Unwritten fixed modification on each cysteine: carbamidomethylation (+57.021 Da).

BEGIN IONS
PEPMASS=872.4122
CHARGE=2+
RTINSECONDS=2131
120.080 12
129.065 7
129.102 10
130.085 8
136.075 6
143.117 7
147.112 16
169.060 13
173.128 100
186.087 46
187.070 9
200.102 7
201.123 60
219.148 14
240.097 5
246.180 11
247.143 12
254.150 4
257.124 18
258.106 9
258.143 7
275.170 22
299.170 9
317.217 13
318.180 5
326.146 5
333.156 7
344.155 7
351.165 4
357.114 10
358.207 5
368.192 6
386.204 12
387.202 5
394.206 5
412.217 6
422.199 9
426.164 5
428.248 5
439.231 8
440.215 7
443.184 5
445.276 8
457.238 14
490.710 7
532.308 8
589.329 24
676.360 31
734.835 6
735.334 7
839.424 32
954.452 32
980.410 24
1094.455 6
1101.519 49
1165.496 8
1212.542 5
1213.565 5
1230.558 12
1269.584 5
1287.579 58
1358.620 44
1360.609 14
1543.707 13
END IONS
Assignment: SIGQAGEFDYSGSQAVK, probability 99%
Elemental formula: C75H114N20O28 | Calculated mass: 1742.8111 Da | Bonds covered: 15 of 16 | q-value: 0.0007 | Termini: one end was not made by the enzyme
Peak annotations: 120.080 Imm-F | 129.065 AG internal | 129.102 y1-H2O | 130.085 y1-NH3 | 136.075 Imm-Y | 147.112 y1 | 169.060 GE-H2O internal | 173.128 a2 | 186.087 GQ internal | 187.070 GE internal | 200.102 QA internal | 201.123 b2 | 240.097 AGE-H2O internal | 246.180 y2 | 257.124 GQA internal | 258.106 AGE internal | 258.143 b3 | 299.170 IGQ internal | 317.217 y3 | 344.155 GSQA internal | 358.207 a4 | 368.192 b4-H2O | 386.204 b4 | 426.164 FDY internal | 428.248 y4-NH3 | 439.231 b5-H2O | 440.215 b5-NH3 | 445.276 y4 | 457.238 b5 | 532.308 y5 | 589.329 y6 | 676.360 y7 | 734.835 y14-H2O++ | 735.334 y14-NH3++ | 839.424 y8 | 954.452 y9 | 1101.519 y10 | 1212.542 y11-H2O | 1230.558 y11 | 1287.579 y12 | 1358.620 y13 | 1543.707 y15

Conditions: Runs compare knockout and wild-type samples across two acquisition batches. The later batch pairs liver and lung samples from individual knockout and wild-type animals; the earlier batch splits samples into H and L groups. Sample conditions: material: liver. The protein sample was treated with trypsin for digestion. How were the ions fragmented? By HCD.